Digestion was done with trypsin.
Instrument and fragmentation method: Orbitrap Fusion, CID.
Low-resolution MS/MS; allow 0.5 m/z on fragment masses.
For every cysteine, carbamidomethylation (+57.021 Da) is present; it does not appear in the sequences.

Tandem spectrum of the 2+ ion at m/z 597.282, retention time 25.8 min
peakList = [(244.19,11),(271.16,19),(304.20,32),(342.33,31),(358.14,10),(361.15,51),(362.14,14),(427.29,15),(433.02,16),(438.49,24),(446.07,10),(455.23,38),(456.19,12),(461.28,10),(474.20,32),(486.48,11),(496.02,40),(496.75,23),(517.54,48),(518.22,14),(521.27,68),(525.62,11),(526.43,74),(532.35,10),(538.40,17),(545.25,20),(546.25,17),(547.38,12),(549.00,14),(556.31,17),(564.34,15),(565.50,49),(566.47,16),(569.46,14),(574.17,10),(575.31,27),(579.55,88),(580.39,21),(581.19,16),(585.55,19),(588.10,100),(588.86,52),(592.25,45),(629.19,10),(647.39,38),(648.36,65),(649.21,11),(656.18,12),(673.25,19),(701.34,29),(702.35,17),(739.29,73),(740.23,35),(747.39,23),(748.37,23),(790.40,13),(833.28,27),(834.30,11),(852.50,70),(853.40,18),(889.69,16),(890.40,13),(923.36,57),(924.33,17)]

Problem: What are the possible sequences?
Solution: AAQALM(ox)ACGER
Confidence: confident, 99%

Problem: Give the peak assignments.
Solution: 588.10 prec-H2O(2+), 526.43 y9(2+), 739.29 y6, 852.50 y7, 521.27 y4, 923.36 y8, 361.15 y3, 592.25 y5, 455.23 b5, 740.23 y6 iso1, 304.20 y2, 833.28 b8, 271.16 b3, 673.25 b7, 853.40 y7 iso1, 924.33 y8 iso1, 362.14 y3 iso1, 890.40 b9, 456.19 b5 iso1, 834.30 b8 iso1

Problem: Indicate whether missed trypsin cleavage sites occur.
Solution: None present.

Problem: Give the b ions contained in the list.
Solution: b3, b5, b7, b8 and b9.

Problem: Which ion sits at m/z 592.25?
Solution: The ion at m/z 592.25 is y5, corresponding to the last 5 residues (ACGER), charge 1+.